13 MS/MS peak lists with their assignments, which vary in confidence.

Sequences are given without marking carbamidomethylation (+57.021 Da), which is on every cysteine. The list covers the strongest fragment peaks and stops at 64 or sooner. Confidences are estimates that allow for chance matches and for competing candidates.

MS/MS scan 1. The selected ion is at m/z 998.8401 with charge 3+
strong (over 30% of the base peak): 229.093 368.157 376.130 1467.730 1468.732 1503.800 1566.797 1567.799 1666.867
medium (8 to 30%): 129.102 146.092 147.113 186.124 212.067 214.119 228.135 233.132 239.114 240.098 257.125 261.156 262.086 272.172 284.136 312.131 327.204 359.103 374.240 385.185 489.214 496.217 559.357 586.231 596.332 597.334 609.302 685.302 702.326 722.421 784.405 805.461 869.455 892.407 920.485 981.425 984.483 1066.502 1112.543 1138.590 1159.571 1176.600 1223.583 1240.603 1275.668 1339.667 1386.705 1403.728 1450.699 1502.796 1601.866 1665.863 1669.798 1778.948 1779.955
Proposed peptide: NNM(+15.99)INVQQQQIVVQVQQDM(+15.99)YGKLNK at M+2
Est. probability: 98%
Ions assigned: 147.11 is y1 | 261.16 is y2 | 374.24 is y3 | 559.36 is y5 | 722.42 is y6 | 869.46 is y7 | 984.48 is y8 | 1112.54 is y9 | 1240.60 is y10 | 1339.67 is y11 | 1467.73 is y12 | 1566.80 is y13 | 1665.86 is y14 | 1778.95 is y15 | 229.09 is b2 | 376.13 is b3 | 489.21 is b4 | 702.33 is b6 | 129.10 is y1-18 | 805.46 is y7-64 | 920.49 is y8-64 | 1176.60 is y10-64 | 1223.58 is y10-17 | 1275.67 is y11-64 | 1403.73 is y12-64 | 1450.70 is y12-17 | 1502.80 is y13-64 | 1601.87 is y14-64 | 212.07 is b2-17 | 312.13 is b3-64 | 359.10 is b3-17 | 586.23 is b5-17 | 685.30 is b6-17 | 186.12 is internal GK | 214.12 is internal NV | 228.14 is internal IN | 257.13 is internal QQ | 262.09 is internal NM(+15.99) | 327.20 is internal INV | 385.19 is internal QQQ | 496.22 is internal M(+15.99)YGK | 1468.73 is y12 isotope | 1503.80 is y13-64 isotope | 1567.80 is y13 isotope | 1666.87 is y14 isotope | 1779.96 is y15 isotope

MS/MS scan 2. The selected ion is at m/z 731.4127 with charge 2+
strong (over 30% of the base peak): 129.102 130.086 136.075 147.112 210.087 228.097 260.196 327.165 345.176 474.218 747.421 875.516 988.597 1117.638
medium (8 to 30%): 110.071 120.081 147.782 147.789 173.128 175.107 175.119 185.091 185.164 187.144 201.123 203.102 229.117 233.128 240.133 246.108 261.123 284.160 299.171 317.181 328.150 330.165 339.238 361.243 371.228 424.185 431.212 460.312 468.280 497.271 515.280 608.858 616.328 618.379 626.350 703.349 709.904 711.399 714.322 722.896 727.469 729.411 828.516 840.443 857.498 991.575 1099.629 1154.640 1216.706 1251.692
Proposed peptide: (+42.01)-TTVEIKEGTVTLK at M+1
Est. probability: 99%
Ions assigned: 147.11 is y1 | 260.20 is y2 | 361.24 is y3 | 460.31 is y4 | 618.38 is y6 | 747.42 is y7 | 875.52 is y8 | 988.60 is y9 | 1117.64 is y10 | 1216.71 is y11 | 608.86 is y11^2+ | 129.10 is y1-18 | 130.09 is y1-17 | 729.41 is y7-18 | 857.50 is y8-18 | 1099.63 is y10-18 | 330.17 is internal TVE | 371.23 is internal EIK

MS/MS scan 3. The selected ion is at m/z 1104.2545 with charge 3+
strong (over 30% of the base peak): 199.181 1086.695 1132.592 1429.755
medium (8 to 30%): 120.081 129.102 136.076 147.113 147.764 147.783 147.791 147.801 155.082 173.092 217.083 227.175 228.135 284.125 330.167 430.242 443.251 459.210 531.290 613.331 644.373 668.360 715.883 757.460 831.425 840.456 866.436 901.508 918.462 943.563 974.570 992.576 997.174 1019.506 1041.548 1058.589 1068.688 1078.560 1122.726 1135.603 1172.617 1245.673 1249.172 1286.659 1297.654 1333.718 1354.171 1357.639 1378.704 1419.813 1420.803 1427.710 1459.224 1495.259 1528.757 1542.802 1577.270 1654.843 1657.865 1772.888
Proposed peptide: unidentified

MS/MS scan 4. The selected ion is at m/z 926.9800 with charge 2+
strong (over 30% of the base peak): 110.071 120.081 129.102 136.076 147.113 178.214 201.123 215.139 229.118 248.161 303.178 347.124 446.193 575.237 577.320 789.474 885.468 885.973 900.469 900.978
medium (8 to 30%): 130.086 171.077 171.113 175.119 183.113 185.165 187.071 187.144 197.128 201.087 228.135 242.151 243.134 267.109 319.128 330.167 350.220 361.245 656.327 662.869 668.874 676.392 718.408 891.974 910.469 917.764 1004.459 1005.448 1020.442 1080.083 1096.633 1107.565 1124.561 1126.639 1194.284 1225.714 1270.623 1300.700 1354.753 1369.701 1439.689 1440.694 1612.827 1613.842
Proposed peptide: unidentified

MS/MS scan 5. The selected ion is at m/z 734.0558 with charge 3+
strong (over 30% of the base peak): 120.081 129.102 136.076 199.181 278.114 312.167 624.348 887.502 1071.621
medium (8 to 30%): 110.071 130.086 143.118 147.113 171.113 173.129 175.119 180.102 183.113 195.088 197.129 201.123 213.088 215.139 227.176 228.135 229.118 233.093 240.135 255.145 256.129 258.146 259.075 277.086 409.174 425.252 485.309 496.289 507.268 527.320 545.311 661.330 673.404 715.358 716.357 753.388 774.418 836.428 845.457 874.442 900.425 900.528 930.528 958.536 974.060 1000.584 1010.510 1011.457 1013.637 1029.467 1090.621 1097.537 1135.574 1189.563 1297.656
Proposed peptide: IIGNFKDVIAVEM(+15.99)EGAAIGHV at M+1
Est. probability: 99%
Ions assigned: 255.15 is y2 | 312.17 is y3 | 425.25 is y4 | 496.29 is y5 | 624.35 is y7 | 753.39 is y8 | 900.43 is y9 | 1029.47 is y10 | 227.18 is b2 | 545.31 is b5 | 673.40 is b6 | 887.50 is b8 | 1000.58 is b9 | 1071.62 is b10 | 836.43 is y9-64 | 1011.46 is y10-18 | 1135.57 is y12-64 | 199.18 is a2 | 143.12 is internal IG-28 | 171.11 is internal IG | 195.09 is internal GH | 201.12 is internal VE-28 | 229.12 is internal VE | 259.08 is internal EM(+15.99)-18 | 277.09 is internal EM(+15.99) | 110.07 is immonium H | 120.08 is immonium F

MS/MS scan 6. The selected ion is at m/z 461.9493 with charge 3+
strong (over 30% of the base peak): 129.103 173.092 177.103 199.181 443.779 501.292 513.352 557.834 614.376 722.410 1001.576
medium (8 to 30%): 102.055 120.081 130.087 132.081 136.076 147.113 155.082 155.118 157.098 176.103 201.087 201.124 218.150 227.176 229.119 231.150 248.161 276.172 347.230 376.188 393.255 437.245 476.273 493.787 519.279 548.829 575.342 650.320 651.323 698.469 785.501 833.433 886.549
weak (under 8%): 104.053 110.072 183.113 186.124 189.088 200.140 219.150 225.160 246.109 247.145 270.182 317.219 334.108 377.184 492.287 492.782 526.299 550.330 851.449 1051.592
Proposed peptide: (+42.01)-LIIDTSGKPLRK at M+1
Est. probability: 90%
Ions assigned: 147.11 is y1 | 513.35 is y4 | 698.47 is y6 | 785.50 is y7 | 393.26 is y7^2+ | 886.55 is y8 | 443.78 is y8^2+ | 1001.58 is y9 | 501.29 is y9^2+ | 557.83 is y10^2+ | 614.38 is y11^2+ | 129.10 is y1-18 | 130.09 is y1-17 | 200.14 is y3-17^2+ | 492.29 is y9-18^2+ | 492.78 is y9-17^2+ | 548.83 is y10-18^2+ | 246.11 is internal TSG

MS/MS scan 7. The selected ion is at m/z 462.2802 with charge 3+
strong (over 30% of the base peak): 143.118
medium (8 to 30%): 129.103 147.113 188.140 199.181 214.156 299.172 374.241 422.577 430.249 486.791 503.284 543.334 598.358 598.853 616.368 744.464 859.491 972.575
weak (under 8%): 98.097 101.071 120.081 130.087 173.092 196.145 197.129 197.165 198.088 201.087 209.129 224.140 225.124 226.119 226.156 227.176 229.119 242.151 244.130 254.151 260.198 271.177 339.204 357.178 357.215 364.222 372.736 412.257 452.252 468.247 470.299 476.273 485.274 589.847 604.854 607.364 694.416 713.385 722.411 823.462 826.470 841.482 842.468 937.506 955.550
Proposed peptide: (+42.01)-QKLIN(+0.98)ENKILK at M+1
Est. probability: 98%
Ions assigned: 147.11 is y1 | 260.20 is y2 | 744.46 is y6 | 372.74 is y6^2+ | 859.49 is y7 | 430.25 is y7^2+ | 972.58 is y8 | 486.79 is y8^2+ | 543.33 is y9^2+ | 299.17 is b2 | 412.26 is b3 | 129.10 is y1-18 | 130.09 is y1-17 | 364.22 is y6-17^2+ | 841.48 is y7-18 | 842.47 is y7-17 | 955.55 is y8-17 | 271.18 is a2 | 470.30 is internal KLIN(+0.98) | 485.27 is internal ENKI | 101.07 is immonium Q

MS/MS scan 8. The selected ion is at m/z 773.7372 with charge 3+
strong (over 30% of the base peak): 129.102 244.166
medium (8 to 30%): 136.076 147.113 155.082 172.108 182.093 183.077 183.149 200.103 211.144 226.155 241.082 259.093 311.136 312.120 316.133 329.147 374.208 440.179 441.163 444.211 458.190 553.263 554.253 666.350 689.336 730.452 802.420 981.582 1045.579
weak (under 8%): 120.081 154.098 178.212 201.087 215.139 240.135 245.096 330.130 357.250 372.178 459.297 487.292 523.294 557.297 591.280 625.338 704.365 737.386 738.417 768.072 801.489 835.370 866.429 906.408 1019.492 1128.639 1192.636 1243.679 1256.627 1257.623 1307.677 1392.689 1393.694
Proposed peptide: QAEEIIAEKDFPM(+15.99)APLYIPK
Est. probability: 99%
Ions assigned: 147.11 is y1 | 244.17 is y2 | 357.25 is y3 | 730.45 is y6 | 801.49 is y7 | 1045.58 is y9 | 523.29 is y9^2+ | 1307.68 is y11 | 200.10 is b2 | 329.15 is b3 | 458.19 is b4 | 129.10 is y1-18 | 226.16 is y2-18 | 981.58 is y9-64 | 1128.64 is y10-64 | 1243.68 is y11-64 | 182.09 is b2-18 | 183.08 is b2-17 | 311.14 is b3-18 | 312.12 is b3-17 | 440.18 is b4-18 | 441.16 is b4-17 | 553.26 is b5-18 | 554.25 is b5-17 | 666.35 is b6-18 | 737.39 is b7-18 | 866.43 is b8-18 | 1256.63 is b11-18 | 172.11 is a2 | 183.15 is internal PL-28 | 201.09 is internal AE | 211.14 is internal PL | 241.08 is internal EE-18 | 245.10 is internal PM(+15.99) | 259.09 is internal EE | 316.13 is internal PM(+15.99)A | 330.13 is internal AEE | 372.18 is internal EEI | 374.21 is internal PLY | 444.21 is internal AEKD | 487.29 is internal PLYI | 689.34 is internal PM(+15.99)APLY | 120.08 is immonium F | 136.08 is immonium Y | 1257.62 is b11-18 isotope

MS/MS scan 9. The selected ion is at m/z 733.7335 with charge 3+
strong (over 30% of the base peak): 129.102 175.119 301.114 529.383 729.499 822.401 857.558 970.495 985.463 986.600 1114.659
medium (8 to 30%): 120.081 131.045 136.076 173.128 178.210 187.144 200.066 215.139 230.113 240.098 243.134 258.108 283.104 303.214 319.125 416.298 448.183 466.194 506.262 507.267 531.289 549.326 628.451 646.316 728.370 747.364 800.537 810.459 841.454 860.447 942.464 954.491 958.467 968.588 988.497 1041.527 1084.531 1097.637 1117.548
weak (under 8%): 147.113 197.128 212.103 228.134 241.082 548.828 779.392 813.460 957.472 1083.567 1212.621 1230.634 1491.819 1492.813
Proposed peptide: (+42.01)-SSTFLKDYVQEGATVLIKR at M+2
Est. probability: 99%
Ions assigned: 175.12 is y1 | 303.21 is y2 | 416.30 is y3 | 529.38 is y4 | 628.45 is y5 | 729.50 is y6 | 800.54 is y7 | 857.56 is y8 | 986.60 is y9 | 1114.66 is y10 | 1491.82 is y13 | 810.46 is y14^2+ | 968.59 is y9-18 | 1097.64 is y10-17 | 548.83 is y10-18^2+ | 549.33 is y10-17^2+ | 212.10 is internal GAT-18 | 228.13 is internal VQ | 230.11 is internal GAT | 240.10 is internal QE-18 | 258.11 is internal QE | 506.26 is internal KDYV | 120.08 is immonium F | 136.08 is immonium Y | 507.27 is internal KDYV isotope | 1492.81 is y13 isotope

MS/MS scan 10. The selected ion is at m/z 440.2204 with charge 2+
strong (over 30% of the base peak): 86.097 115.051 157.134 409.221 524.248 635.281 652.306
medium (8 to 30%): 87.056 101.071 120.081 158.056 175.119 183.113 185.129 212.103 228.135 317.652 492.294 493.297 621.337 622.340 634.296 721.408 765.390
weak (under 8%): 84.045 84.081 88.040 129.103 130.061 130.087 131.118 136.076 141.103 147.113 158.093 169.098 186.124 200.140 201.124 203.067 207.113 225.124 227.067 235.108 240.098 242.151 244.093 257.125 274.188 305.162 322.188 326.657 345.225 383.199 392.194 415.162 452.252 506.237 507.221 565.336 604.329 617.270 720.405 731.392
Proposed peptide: (+42.01)-ALQDSFR at M+1
Est. probability: 90%
Ions assigned: 175.12 is y1 | 322.19 is y2 | 409.22 is y3 | 524.25 is y4 | 652.31 is y5 | 326.66 is y5^2+ | 765.39 is y6 | 383.20 is y6^2+ | 158.09 is y1-17 | 305.16 is y2-17 | 392.19 is y3-17 | 506.24 is y4-18 | 507.22 is y4-17 | 634.30 is y5-18 | 635.28 is y5-17 | 317.65 is y5-18^2+ | 203.07 is internal DS | 207.11 is internal SF-28 | 235.11 is internal SF | 242.15 is internal LQ | 244.09 is internal QD | 84.05 is immonium Q-17 | 86.10 is immonium L/I | 88.04 is immonium D | 101.07 is immonium Q | 120.08 is immonium F

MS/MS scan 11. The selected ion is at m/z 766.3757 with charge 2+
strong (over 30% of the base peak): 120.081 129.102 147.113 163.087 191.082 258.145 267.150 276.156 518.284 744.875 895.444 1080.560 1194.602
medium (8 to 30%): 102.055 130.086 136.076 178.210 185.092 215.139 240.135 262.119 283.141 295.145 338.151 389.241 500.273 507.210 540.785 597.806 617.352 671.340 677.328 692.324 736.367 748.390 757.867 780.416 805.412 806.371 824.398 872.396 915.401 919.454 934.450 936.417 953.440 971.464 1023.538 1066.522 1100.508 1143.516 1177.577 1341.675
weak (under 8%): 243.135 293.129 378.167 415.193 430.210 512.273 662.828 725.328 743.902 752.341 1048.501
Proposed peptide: (+42.01)-FFNGKDYVEIEK at M+1
Est. probability: 90%
Ions assigned: 147.11 is y1 | 276.16 is y2 | 389.24 is y3 | 518.28 is y4 | 617.35 is y5 | 780.42 is y6 | 895.44 is y7 | 1023.54 is y8 | 512.27 is y8^2+ | 1080.56 is y9 | 540.79 is y9^2+ | 1194.60 is y10 | 597.81 is y10^2+ | 1341.68 is y11 | 671.34 is y11^2+ | 129.10 is y1-18 | 130.09 is y1-17 | 258.15 is y2-18 | 500.27 is y4-18 | 1177.58 is y10-17 | 662.83 is y11-17^2+ | 215.14 is internal EI-28 | 243.14 is internal EI | 262.12 is internal FN | 378.17 is internal DYV | 415.19 is internal NGKD | 507.21 is internal DYVE | 102.06 is immonium E | 120.08 is immonium F | 136.08 is immonium Y

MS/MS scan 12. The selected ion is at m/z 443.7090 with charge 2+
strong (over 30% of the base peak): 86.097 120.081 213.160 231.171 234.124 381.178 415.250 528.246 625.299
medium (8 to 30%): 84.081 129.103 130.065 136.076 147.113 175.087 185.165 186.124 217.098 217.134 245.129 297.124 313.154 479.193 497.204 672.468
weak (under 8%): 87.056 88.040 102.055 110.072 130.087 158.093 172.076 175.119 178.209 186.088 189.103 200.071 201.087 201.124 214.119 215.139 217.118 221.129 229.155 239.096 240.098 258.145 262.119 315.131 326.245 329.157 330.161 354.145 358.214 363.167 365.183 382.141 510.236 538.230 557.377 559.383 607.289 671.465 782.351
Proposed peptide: no confident match

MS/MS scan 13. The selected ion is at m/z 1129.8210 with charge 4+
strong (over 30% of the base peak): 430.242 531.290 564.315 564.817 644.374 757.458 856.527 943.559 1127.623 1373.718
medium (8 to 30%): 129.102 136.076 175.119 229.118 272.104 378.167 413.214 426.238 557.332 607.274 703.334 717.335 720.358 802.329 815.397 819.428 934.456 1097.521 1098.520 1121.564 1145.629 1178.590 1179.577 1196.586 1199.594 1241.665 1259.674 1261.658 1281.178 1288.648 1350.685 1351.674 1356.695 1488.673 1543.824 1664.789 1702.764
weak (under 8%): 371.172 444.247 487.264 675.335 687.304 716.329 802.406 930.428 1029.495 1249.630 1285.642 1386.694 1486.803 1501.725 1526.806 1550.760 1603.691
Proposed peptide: unassigned

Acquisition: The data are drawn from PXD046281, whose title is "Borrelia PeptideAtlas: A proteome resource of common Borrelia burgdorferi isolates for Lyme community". Source organism: Borreliella burgdorferi. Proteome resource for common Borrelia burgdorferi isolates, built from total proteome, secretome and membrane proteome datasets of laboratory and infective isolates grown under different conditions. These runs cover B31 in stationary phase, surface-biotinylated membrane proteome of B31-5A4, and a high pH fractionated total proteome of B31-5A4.